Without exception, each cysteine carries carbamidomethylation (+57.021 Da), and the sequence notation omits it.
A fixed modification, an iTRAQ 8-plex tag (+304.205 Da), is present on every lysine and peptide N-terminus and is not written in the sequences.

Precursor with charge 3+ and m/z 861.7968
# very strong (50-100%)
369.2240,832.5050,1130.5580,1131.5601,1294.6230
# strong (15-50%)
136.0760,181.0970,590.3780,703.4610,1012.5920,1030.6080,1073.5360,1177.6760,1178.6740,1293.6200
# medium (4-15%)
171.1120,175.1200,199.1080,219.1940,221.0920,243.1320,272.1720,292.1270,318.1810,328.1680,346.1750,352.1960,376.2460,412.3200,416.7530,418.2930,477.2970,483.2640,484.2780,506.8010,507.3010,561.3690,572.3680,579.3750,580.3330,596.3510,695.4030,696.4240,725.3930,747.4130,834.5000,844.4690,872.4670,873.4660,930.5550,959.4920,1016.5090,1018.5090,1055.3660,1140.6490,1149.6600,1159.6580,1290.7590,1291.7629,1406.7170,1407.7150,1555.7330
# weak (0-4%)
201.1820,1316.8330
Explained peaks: y1 at 175.1200, y2 at 272.1720, y3 at 369.2240, y4 at 483.2640, y5 at 596.3510, y6 at 725.3930, y7 at 872.4670, y8 at 959.4920, y9 at 1016.5090, y10 at 1073.5360, y11 at 1130.5580, y12 at 1293.6200, y13 at 1406.7170, b1 at 376.2460, b2 at 477.2970, b3 at 590.3780, b4 at 703.4610, b5 at 832.5050, b7 at 1030.6080, b8 at 1177.6760, b9 at 1290.7590, y3-NH3 at 352.1960, b3-H2O at 572.3680, b7-H2O at 1012.5920, b8-H2O at 1159.6580, PT-CO internal at 171.1120, PT-H2O internal at 181.0970, PT internal at 199.1080, YG internal at 221.0920, IE internal at 243.1320, GSF internal at 292.1270, PTF-H2O internal at 328.1680, PTF internal at 346.1750, Y immonium at 136.0760, y7 isotope at 873.4660, y11 isotope at 1131.5601, b8 isotope at 1178.6740, b9 isotope at 1291.7629, y12 isotope at 1294.6230
Peptide: ATLIEPTFIYGGGSFELNPPR, very strong, 99%
Mods: only the fixed ones
Elemental formula: C113[13C]7H183N28[15N]O34
Calculated mass: 2582.3687 Da
Cleavages seen: 19 of 20
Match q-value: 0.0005
Source protein: NAD(P)-binding domain-containing protein (PTTT1_LOCUS37925, A0A8J9X9U8)
Location: 222-242
Taxon: Phaeodactylum tricornutum
Observed mass: 2582.369 Da
Residues the ladder does not order: P6-T7

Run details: Derived from Phaeodactylum tricornutum. Sample details: material: cells. The digestion used trypsin. The data come from LTQ Orbitrap Velos.